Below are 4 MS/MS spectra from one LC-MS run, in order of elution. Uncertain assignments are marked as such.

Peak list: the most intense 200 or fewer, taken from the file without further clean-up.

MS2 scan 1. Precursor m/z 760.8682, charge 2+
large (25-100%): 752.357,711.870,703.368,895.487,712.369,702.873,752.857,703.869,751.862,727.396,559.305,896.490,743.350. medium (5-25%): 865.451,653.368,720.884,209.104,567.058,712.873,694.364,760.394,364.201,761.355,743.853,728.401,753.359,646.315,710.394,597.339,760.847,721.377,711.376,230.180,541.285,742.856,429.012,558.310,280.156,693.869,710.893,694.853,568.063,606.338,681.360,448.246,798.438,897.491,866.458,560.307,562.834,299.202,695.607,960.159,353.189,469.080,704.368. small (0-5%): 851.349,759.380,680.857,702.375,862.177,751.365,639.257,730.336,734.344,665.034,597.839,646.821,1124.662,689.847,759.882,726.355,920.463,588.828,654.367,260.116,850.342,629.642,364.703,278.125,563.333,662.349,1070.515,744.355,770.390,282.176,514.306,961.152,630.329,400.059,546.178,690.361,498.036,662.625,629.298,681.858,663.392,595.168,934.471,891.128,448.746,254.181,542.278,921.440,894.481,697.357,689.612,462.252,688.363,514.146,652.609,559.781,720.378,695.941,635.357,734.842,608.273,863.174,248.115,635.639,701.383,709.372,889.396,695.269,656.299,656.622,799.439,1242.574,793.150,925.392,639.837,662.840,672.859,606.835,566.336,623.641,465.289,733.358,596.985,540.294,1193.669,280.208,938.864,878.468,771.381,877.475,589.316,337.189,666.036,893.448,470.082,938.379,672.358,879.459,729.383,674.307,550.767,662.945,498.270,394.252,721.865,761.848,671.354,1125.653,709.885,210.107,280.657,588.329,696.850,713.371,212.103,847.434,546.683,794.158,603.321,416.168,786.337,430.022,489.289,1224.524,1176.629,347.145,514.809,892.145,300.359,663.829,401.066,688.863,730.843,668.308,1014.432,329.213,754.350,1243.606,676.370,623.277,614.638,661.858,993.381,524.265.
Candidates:
1. QTPR(+6.02)S(+79.97)PDSTANVR(+6.02), probability 0.70
2. QT(+79.97)PR(+6.02)SPDSTANVR(+6.02), probability 0.05
Positional isomers that this scan does not fully resolve.
Measured neutral mass: 1519.722 Da
Matched peaks for the first candidate:
p-NH3++ 752.357
p-H3PO4++ 711.870
p-H3PO4++ M+1 712.369
p-NH3++ M+1 752.857
p-H2O++ 751.862
y8 865.451
y6 653.368
p-H3PO4++ M+2 712.873
p-NH3++ M+2 753.359
y11++ 646.315
b5-H3PO4 558.310
y8 M+1 866.458
b7-NH3 851.349
y7-NH3 751.365
b5-NH3 639.257
y11++ M+1 646.821
y6 M+1 654.367
b7-H2O 850.342
b7-H3PO4 770.390
y9-H3PO4 934.471
y12++ M+1 697.357
y6-H2O 635.357
y5 566.336
y4 465.289
y2 280.208
b8-NH3 938.379
y3 394.252
y12++ 696.850
p-H3PO4++ M+3 713.371
b2-H2O 212.103
y8-H2O 847.434
b4 489.289
y9-H2O 1014.432

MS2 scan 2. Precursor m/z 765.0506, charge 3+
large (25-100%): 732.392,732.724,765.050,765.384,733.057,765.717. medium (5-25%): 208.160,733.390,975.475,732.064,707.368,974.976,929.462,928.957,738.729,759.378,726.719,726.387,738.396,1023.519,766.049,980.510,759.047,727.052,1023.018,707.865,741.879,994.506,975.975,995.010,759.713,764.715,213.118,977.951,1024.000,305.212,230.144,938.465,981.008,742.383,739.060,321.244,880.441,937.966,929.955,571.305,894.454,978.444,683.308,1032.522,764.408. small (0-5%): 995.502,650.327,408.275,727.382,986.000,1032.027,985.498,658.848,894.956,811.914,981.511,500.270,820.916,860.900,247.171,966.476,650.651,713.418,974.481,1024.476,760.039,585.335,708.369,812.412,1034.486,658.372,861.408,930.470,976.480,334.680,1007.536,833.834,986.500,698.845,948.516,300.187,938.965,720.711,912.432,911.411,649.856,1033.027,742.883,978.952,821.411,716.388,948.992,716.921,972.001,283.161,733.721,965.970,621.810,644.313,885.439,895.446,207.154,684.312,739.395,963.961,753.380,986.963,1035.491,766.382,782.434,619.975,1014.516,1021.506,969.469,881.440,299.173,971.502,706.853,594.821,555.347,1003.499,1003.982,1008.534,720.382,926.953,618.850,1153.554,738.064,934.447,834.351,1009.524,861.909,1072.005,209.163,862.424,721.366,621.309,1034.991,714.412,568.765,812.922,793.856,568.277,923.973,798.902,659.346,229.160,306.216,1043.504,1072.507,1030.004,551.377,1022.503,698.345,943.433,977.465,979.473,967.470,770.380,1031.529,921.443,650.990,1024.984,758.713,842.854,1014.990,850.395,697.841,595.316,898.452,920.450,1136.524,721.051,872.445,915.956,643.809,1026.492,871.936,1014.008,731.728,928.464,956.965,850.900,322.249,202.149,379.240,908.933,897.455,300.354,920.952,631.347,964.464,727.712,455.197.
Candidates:
1. HR(+6.02)AEAPPLER(+6.02)EDS(+79.97)GTFSLGK(+4.03), probability 0.98
Error: +2.6 ppm; Measured neutral mass: 2292.130 Da
Matched peaks:
p-H3PO4+++ 732.392
p-H3PO4+++ M+1 732.724
p+++ 765.050
p+++ M+1 765.384
p-H3PO4+++ M+2 733.057
p+++ M+2 765.717
y2 208.160
p-H3PO4+++ M+3 733.390
b12++ 707.368
p-H2O+++ M+1 759.378
b19-H3PO4++ M+1 1023.519
p+++ M+3 766.049
p-H2O+++ 759.047
b19-H3PO4++ 1023.018
b12++ M+1 707.865
b13-H3PO4++ 741.879
b18-H3PO4++ 994.506
b18-H3PO4++ M+1 995.010
p-H2O+++ M+2 759.713
b17-H2O++ 977.951
b17-H3PO4++ M+1 938.465
b13-H3PO4++ M+1 742.383
y3 321.244
b17-H3PO4++ 937.966
b5 571.305
b16-H3PO4++ 894.454
b17-H2O++ M+1 978.444
y4 408.275
b16-H3PO4++ M+1 894.956
b4 500.270
b15-H3PO4++ 820.916
b15-H2O++ 860.900
y7 713.418
b10++ 585.335
b12++ M+2 708.369
b18-H2O++ 1034.486
b15-H2O++ M+1 861.408
b6++ 334.680
b9 1007.536
b12-NH3++ 698.845
b2 300.187
b17-H3PO4++ M+2 938.965
b11++ 649.856
b13-H3PO4++ M+2 742.883
b17-H2O++ M+2 978.952
b2-NH3 283.161
y11++ M+1 644.313
b17++ 986.963
b18-H2O++ M+2 1035.491
y8-H3PO4 782.434
y11-H3PO4++ 594.821
y5 555.347
b9 M+1 1008.534
b16-H2O++ 934.447
b15-H2O++ M+2 861.909
b19++ 1072.005
y2 M+1 209.163
b18-H2O++ M+1 1034.991
b18++ 1043.504
b19++ M+1 1072.507
b16++ 943.433
b14-H3PO4++ 770.380
y11++ 643.809
y10-H3PO4 1026.492
y3 M+1 322.249
y16++ 897.455

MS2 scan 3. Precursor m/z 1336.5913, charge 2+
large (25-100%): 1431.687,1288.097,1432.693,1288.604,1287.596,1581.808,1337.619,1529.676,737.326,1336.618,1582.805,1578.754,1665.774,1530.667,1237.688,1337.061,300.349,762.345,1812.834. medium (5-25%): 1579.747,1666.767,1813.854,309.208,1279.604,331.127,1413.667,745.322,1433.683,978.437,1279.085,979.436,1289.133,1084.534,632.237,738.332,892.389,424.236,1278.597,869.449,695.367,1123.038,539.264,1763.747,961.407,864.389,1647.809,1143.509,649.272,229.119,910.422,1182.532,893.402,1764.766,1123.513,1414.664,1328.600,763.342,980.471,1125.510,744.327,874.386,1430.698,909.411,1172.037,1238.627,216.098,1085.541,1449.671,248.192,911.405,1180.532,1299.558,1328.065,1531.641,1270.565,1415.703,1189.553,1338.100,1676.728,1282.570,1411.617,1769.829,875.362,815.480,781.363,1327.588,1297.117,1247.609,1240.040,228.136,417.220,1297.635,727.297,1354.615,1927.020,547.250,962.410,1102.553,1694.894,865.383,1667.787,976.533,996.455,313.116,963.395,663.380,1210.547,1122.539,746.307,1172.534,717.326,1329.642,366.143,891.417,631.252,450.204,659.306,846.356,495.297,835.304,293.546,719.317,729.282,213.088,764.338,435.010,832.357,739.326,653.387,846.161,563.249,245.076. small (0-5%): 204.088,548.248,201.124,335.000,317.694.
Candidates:
1. SQDFGNLFSFPSYSQK(+4.03)S(+79.97)EDDSAK(+4.03), probability 0.99
Error: +4.2 ppm; Measured neutral mass: 2671.168 Da
Matched peaks:
y13-H3PO4 1431.687
p-H3PO4++ M+1 1288.097
y13-H3PO4 M+1 1432.693
p-H3PO4++ M+2 1288.604
p-H3PO4++ 1287.596
y13 1529.676
y7-H3PO4 737.326
y14-H3PO4 1578.754
y15-H3PO4 1665.774
y13 M+1 1530.667
b7 762.345
y16-H3PO4 1812.834
y14-H3PO4 M+1 1579.747
y15-H3PO4 M+1 1666.767
y3 309.208
b3 331.127
b7-NH3 745.322
b9-H2O 978.437
b9-H2O M+1 979.436
y10-H3PO4 1084.534
b6-NH3 632.237
y7-H3PO4 M+1 738.332
b8-NH3 892.389
y4 424.236
y8-H3PO4 869.449
int PSYSQK(+4.03) 695.367
y20-H3PO4++ M+1 1123.038
y5 539.264
y15 1763.747
b10 1143.509
b16-H2O++ 910.422
y10 1182.532
b12 M+1 1328.600
b7 M+1 763.342
b10-H2O 1125.510
b7-H2O 744.327
b8 909.411
b2 216.098
y10-H3PO4 M+1 1085.541
p-NH3++ 1328.065
y14 1676.728
b12 1327.588
y11-H3PO4 1247.609
int NL 228.136
b9 996.455
b3-H2O 313.116
y20-H3PO4++ 1122.539
b8-H2O 891.417
b6-H2O 631.252
y7 835.304
int PSYSQ 563.249
int ED 245.076

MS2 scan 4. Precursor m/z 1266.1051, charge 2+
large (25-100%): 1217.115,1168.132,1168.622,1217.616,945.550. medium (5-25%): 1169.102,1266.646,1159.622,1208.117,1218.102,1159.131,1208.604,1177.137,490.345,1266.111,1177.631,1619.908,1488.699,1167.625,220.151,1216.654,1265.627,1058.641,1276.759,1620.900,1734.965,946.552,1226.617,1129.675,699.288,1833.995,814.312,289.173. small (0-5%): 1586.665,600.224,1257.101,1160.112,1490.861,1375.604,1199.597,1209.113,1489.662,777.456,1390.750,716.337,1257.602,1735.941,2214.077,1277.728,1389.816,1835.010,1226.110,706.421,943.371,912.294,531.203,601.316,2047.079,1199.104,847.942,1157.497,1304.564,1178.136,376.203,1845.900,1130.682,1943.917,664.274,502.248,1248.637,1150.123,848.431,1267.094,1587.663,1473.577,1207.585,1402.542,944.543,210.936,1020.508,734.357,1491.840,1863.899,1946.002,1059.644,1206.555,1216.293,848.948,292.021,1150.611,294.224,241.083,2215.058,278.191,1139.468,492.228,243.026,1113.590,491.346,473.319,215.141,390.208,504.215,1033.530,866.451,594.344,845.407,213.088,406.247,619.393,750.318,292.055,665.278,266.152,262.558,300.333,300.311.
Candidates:
1. R(+6.02)GS(+79.97)SGS(+79.97)VDETLFALPAASEPVIR(+6.02), probability 0.90
2. R(+6.02)GSS(+79.97)GS(+79.97)VDETLFALPAASEPVIR(+6.02), probability 0.05
Positional isomers that this scan does not fully resolve.
Error: +1.9 ppm; Measured neutral mass: 2530.196 Da
Matched peaks for the first candidate:
p-H3PO4++ 1217.115
p-H3PO4++ M+1 1217.616
y9 945.550
y4 490.345
p++ 1266.111
y15 1619.908
b14-H3PO4 1488.699
b2 220.151
y10 1058.641
y12 1276.759
y15 M+1 1620.900
y16 1734.965
y9 M+1 946.552
y11 1129.675
b7-H3PO4 699.288
y17 1833.995
b8-H3PO4 814.312
b3-H3PO4 289.173
b14 1586.665
b6-H3PO4 600.224
p-H2O++ 1257.101
y14 1490.861
b13-H3PO4 1375.604
y7 777.456
p-H2O++ M+1 1257.602
y21-H3PO4 2214.077
y13 1389.816
y17 M+1 1835.010
y6 706.421
b9-H3PO4 943.371
b8 912.294
b5 531.203
y20-H3PO4 2047.079
b11-H3PO4 1157.497
b12-H3PO4 1304.564
b4-H3PO4 376.203
y11 M+1 1130.682
b19-H3PO4 1943.917
b14 M+1 1587.663
b13 1473.577
b12 1402.542
y19-H2O++ 1020.508
y10 M+1 1059.644
y2 294.224
y4 M+1 491.346
y4-NH3 473.319
int TL 215.141
y5 619.393

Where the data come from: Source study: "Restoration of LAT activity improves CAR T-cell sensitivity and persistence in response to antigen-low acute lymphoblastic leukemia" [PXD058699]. Taxonomy: Homo sapiens. Sample conditions: strain: Jurkat (CD22BBz CAR clone) co-incubated with NALM6; material: cells; time: 15 min co-incubation; extract: phosphopeptides (TiO2 and Fe-NTA enrichment); fraction: high pH fraction 11. Digestion protease: trypsin. Fragmentation was carried out by HCD, with Q Exactive HF-X as the instrument.